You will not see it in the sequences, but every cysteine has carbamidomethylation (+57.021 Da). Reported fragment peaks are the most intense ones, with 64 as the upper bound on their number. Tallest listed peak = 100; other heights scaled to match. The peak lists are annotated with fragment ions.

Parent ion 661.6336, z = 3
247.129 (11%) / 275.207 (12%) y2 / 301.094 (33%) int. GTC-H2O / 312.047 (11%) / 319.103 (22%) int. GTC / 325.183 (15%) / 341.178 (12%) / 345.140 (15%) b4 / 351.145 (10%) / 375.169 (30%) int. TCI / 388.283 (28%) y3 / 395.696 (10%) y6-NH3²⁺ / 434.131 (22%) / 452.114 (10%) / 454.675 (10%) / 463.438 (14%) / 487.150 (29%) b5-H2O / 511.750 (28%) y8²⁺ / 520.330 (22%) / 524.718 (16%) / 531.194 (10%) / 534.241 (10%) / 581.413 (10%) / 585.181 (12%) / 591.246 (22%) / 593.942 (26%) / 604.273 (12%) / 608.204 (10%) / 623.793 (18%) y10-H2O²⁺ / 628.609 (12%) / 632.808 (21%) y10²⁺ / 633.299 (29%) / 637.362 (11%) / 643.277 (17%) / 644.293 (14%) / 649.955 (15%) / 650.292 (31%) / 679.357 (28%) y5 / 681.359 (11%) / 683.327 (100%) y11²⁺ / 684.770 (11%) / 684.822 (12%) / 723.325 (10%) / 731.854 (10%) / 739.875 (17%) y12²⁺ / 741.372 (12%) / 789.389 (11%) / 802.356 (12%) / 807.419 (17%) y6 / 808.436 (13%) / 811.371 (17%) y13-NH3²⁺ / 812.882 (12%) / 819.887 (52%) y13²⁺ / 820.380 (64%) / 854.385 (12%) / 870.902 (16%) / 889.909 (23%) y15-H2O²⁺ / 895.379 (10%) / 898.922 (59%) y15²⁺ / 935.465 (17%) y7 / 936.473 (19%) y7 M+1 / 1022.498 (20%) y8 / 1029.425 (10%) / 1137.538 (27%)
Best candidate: GEGTCITQNSQQCMLKK
Assignment confidence: 99%
Share of listed intensity explained: 49%
Bonds covered: 11 of 16
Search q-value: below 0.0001
Precursor neutral mass: 1981.879 Da

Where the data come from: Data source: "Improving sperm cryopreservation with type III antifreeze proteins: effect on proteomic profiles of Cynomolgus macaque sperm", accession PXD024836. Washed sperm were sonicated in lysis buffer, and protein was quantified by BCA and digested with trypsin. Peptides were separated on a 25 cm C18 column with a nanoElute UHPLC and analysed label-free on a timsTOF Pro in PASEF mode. Sample conditions: organism: Macaca fascicularis; material: sperm. Digest: trypsin. Data acquired on timsTOF Pro.